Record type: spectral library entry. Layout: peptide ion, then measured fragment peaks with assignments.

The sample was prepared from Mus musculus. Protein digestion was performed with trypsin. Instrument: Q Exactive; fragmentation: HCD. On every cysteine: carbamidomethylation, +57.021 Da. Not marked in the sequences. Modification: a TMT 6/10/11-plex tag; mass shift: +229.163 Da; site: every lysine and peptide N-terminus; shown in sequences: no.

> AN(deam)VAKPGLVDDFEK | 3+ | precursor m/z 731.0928
102.056 3 immonium E
110.072 10
120.081 6 immonium F
136.076 5
173.150 4
175.119 6
175.156 3
176.160 7
186.153 5
188.160 9
230.170 100 whole tag
248.181 3
268.165 2 int PGL
273.213 8 a1
288.204 3
301.208 8 b1
313.244 5
343.255 3
344.250 3
376.276 41 y1
386.260 3
416.234 34 b2
433.297 3
447.313 14
452.769 11
457.298 3
458.306 6
472.303 15 b5²⁺
487.309 5 a3
505.319 4 y2
515.303 10 b3
528.371 3 int VAK
544.329 3
549.339 4 b7²⁺
549.842 7
553.798 15
560.398 11
570.380 3
586.339 10 b4
591.886 6
592.385 8
603.365 5
605.881 7 b8²⁺
652.387 20 y3
655.918 3
659.465 4
694.324 7
711.351 29
712.929 8 b10²⁺
767.413 10 y4
767.893 5
770.443 6 b11²⁺
770.945 7 b11²⁺ 13C
772.550 3
785.471 2
786.472 5
788.481 4
882.437 5 y5
888.516 3 y12²⁺
943.599 4 b5
981.505 4 y6
1009.065 3
1017.569 5
1248.668 12 y9
P(correct): 99%

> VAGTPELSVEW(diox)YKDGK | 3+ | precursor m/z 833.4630
124.087 42
173.150 7
175.156 3
186.153 9
188.160 6
195.124 5
199.108 4 int TP
209.103 4
227.103 9 int PE
229.166 3
230.170 100 whole tag
301.244 25 a1
329.239 33 b1
340.187 5 int PEL
365.239 5
372.280 3 a2
376.276 11 y1
393.233 14
400.276 19 b2
420.252 3
428.250 3
433.297 56 y2
442.247 34
453.295 2 y4²⁺
456.761 4
457.297 18 b3
470.758 37
473.329 6
489.267 3
490.288 3
513.303 8
514.320 7
527.301 6
530.350 13 a4
534.827 3 y5²⁺
540.335 3 b4-H2O
548.324 8 y3
558.345 25 b4
603.370 6
635.347 13 y6-NH3²⁺
643.860 4 y6²⁺
668.348 5
704.418 4
708.381 3 y7²⁺
732.413 23
755.414 3
783.376 4
784.441 10 b6
801.430 3 y9²⁺
827.463 3 prec-H2O³⁺
857.974 3 y10²⁺
858.477 4 y10²⁺ 13C
897.525 4 b7
905.584 4 y4
966.547 3 b8-H2O
971.022 10 y12²⁺
984.557 4 b8
1033.547 5 b14²⁺
1085.575 3 y15²⁺
1115.574 3
1171.126 4
1172.632 7
1331.565 3
1415.762 3 y7
P(correct): 90%

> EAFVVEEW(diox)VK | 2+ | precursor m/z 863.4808
101.101 2
120.081 13 immonium F
146.060 5
158.136 2
169.097 2
173.150 5
174.055 4
175.156 2
176.160 7
186.153 8
188.160 11
191.118 2 int AF-CO
213.087 6
219.113 3 int AF
229.167 2
230.170 100 whole tag
248.181 4
273.212 2
310.140 13
331.218 33 a1
345.197 8
359.213 57 b1
359.249 2 y1-NH3
376.276 58 y1
377.238 4
381.213 4
402.255 14 a2
430.250 53 b2
430.282 2
433.297 2
475.345 11 y2
539.339 21
549.324 22 a3
577.319 73 b3
648.392 13 a4
654.366 13
660.882 3
676.387 71 b4
693.416 11 y3
695.363 2
715.383 3
717.904 2
775.455 15 b5
800.431 2
822.458 12 y4
854.465 4 prec-H2O²⁺
854.962 5 prec-NH3²⁺
889.977 2
900.502 2
904.496 12 b6
925.499 3
933.487 4 y5-H2O
951.501 14 y5
1033.539 5 b7
1034.542 5 b7 13C
1050.569 16 y6
1149.630 4 y7
1251.608 7 b8
1296.700 4 y8
1350.665 2 b9
1367.739 6 y9
1497.776 2
1568.821 6
1569.819 8
P(correct): 90%